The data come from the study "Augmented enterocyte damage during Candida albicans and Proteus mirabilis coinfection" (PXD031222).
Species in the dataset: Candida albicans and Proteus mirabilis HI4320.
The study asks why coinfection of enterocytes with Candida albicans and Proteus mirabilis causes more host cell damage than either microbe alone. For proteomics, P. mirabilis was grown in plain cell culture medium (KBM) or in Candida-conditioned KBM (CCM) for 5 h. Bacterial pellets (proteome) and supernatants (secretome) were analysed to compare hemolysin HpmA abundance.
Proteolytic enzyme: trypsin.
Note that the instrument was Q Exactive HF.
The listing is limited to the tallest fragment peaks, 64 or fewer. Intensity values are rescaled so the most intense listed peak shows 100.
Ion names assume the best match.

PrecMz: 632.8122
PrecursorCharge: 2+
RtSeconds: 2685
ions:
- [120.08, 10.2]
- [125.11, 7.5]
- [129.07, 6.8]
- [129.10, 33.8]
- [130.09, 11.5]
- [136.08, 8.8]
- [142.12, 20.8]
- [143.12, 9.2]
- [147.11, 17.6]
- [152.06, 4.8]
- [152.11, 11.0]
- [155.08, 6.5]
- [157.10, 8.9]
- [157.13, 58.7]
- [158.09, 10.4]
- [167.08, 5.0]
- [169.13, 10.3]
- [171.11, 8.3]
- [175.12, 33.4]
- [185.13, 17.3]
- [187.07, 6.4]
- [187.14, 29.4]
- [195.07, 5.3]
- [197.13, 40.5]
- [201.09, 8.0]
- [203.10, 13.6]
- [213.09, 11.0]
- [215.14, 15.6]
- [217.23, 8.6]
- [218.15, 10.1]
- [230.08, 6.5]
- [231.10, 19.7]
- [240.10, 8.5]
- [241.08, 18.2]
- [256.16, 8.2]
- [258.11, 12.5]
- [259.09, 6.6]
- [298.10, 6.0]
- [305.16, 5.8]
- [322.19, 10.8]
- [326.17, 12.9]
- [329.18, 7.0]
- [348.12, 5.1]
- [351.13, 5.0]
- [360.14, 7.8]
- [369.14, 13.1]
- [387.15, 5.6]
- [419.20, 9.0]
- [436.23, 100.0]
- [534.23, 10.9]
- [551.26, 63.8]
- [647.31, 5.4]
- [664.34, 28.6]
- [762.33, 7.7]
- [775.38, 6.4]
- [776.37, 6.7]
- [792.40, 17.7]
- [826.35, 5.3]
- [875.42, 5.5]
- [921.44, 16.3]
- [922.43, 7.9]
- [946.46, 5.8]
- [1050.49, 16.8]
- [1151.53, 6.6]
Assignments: 175.12 y1, 322.19 y2, 436.23 y3, 551.26 y4, 664.34 y5, 792.40 y6, 921.44 y7, 1050.49 y8, 1151.53 y9, 215.14 b2, 158.09 y1-NH3, 305.16 y2-NH3, 419.20 y3-NH3, 534.23 y4-NH3, 647.31 y5-NH3, 775.38 y6-NH3, 197.13 b2-H2O, 326.17 b3-H2O, 187.14 a2, 203.10 internal TE-CO, 213.09 internal TE-H2O, 230.08 internal N[Deamidated]N, 231.10 internal TE, 240.10 internal EQ-H2O, 241.08 internal EE-H2O, 258.11 internal EQ, 259.09 internal EE, 360.14 internal TEE, 369.14 internal EEQ-H2O, 387.15 internal EEQ, 120.08 imm(F)
Candidates:
1. LTEEQLN[Deamidated]NFR (prob. 0.98)
Modified residues: deamidation on N7 | Molecular formula: C54H85N15O20 | Bonds covered: 9 of 9 | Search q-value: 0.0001 | Protein's organism: Proteus mirabilis | Observed mass: 1263.610 Da | Order not shown by the fragments: none